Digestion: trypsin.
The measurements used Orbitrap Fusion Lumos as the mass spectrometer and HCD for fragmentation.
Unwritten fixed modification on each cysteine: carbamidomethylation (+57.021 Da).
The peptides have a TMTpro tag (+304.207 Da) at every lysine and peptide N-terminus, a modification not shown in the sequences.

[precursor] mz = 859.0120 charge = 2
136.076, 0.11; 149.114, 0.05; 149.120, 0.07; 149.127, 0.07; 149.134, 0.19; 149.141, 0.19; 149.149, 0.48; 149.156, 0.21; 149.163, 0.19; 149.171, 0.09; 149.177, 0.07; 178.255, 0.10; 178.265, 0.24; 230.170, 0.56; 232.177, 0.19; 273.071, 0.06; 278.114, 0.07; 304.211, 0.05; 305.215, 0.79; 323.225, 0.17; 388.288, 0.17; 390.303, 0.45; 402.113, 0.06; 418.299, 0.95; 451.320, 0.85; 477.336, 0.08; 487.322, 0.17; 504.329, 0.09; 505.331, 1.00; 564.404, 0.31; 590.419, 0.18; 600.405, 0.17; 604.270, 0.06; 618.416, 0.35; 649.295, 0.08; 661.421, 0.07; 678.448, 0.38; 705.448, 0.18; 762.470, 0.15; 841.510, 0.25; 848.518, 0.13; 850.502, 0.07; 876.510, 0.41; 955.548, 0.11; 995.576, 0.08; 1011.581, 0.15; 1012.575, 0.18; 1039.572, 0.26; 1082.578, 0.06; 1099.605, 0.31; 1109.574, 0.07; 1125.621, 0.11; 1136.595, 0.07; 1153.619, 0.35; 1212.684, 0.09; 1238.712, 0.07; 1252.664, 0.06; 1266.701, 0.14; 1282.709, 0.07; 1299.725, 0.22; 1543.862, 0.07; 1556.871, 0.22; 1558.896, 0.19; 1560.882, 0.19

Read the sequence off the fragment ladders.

The precursor ion (m/z 859.0120, charge 2+) has a neutral mass of 1716.009 Da.

We read the y series from the C-terminus, starting from water plus a proton (19.018):
y1 451.320: +432.302 = K(+304.21)
y2 564.404: +113.084 = L/I
y3 678.448: +114.044 = N
y4 841.510: +163.062 = Y
y5 955.548: +114.038 = N
y6 1012.575: +57.027 = G
y7 1099.605: +87.030 = S
y8 1212.684: +113.079 = L/I
y9 1299.725: +87.041 = S
From the last y ion to the whole peptide (MH+): 417.29 = L/I with the terminal +304.21

We read the b series from the N-terminus, starting from a proton (1.007):
b1 418.299: +417.292 = L/I with the terminal +304.21
b2 505.331: +87.032 = S
b3 618.416: +113.085 = L/I
b4 705.448: +87.032 = S
b5 762.470: +57.022 = G
b6 876.510: +114.040 = N
b7 1039.572: +163.062 = Y
b8 1153.619: +114.047 = N
b9 1266.701: +113.082 = L/I
Delta (MH+ - H2O - last b): 432.31 = K(+304.21)

The peptide matched here is LSISGNYNLK; its mass is calculated as 1716.007 Da. Note that the steps do not separate L from I.

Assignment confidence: confident
Annotated peaks: 451.320 = y(1); 564.404 = y(2); 678.448 = y(3); 841.510 = y(4); 955.548 = y(5); 1012.575 = y(6); 1099.605 = y(7); 1212.684 = y(8); 1299.725 = y(9); 418.299 = b(1); 505.331 = b(2); 618.416 = b(3); 705.448 = b(4); 762.470 = b(5); 876.510 = b(6); 1039.572 = b(7); 1153.619 = b(8); 1266.701 = b(9); 661.421 = y(3)-NH3; 1082.578 = y(7)-NH3; 487.322 = b(2)-H2O; 600.405 = b(3)-H2O; 1136.595 = b(8)-NH3; 390.303 = a(1); 477.336 = a(2); 590.419 = a(3); 848.518 = a(6); 1011.581 = a(7); 1125.621 = a(8); 1238.712 = a(9); 850.502 = prec-NH3²⁺; 278.114 = internal NY; 136.076 = imm(Y); 305.215 = cleaved tag